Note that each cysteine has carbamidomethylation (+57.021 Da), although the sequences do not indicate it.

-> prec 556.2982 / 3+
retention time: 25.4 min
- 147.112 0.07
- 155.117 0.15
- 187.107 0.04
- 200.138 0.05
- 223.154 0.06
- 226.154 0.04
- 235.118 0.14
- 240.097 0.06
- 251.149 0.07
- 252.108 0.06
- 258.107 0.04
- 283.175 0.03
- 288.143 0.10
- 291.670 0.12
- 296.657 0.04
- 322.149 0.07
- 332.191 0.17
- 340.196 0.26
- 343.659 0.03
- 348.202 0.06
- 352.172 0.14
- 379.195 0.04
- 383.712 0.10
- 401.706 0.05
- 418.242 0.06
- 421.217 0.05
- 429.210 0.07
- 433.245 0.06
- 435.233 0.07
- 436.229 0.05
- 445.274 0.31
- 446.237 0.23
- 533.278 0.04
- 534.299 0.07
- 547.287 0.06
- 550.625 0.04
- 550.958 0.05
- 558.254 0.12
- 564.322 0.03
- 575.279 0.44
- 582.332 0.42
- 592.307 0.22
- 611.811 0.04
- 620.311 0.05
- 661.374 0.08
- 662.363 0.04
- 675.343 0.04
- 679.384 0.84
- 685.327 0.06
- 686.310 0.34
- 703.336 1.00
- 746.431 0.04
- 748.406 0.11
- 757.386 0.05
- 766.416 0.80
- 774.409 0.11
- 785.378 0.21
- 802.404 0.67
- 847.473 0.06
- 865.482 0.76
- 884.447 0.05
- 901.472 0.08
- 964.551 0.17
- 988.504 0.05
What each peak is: y1 at 147.112, b1 at 155.117, int VS at 187.107, int HI-CO at 223.154, b2 at 226.154, int PH at 235.118, int EQ-H2O at 240.097, int HI at 251.149, int EQ at 258.107, b3 at 283.175, b5 2+ at 288.143, y5 2+ at 291.670, int SPH at 322.149, y3 at 332.191, y6 2+ at 340.196, b6-NH3 2+ at 343.659, int PHI at 348.202, b6 2+ at 352.172, y7 2+ at 383.712, b7 2+ at 401.706, a4 at 418.242, int VSPH at 421.217, b4-NH3 at 429.210, y8 2+ at 433.245, int SPHI at 435.233, int HIGQ at 436.229, y4 at 445.274, b4 at 446.237, int PHIGQ at 533.278, a5 at 547.287, p-NH3 3+ at 550.625, p-NH3 3+ isotope at 550.958, b5-NH3 at 558.254, b5 at 575.279, y5 at 582.332, b11 2+ at 611.811, y6-NH3 at 662.363, a6 at 675.343, y6 at 679.384, b6-H2O at 685.327, b6-NH3 at 686.310, b6 at 703.336, y7-H2O at 748.406, y7 at 766.416, a7 at 774.409, b7-NH3 at 785.378, b7 at 802.404, y8-H2O at 847.473, y8 at 865.482, b8-NH3 at 884.447, b8 at 901.472, y9 at 964.551, b9 at 988.504
First choice: (+26)-KAGYEQVVSPHIGQK (90%)
Calculated mass: 1665.8839 Da; Intensity explained: 93%; Observed mass: 1665.873 Da

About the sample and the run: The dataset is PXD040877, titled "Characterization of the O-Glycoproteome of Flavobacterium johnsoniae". The sample derives from Flavobacterium johnsoniae UW101. Recorded for this sample: strain: UW101; material: soluble fraction; extract: SDS-PAGE gel bands, trypsin digest. Protease: trypsin. Analysis was carried out on Orbitrap Fusion Lumos.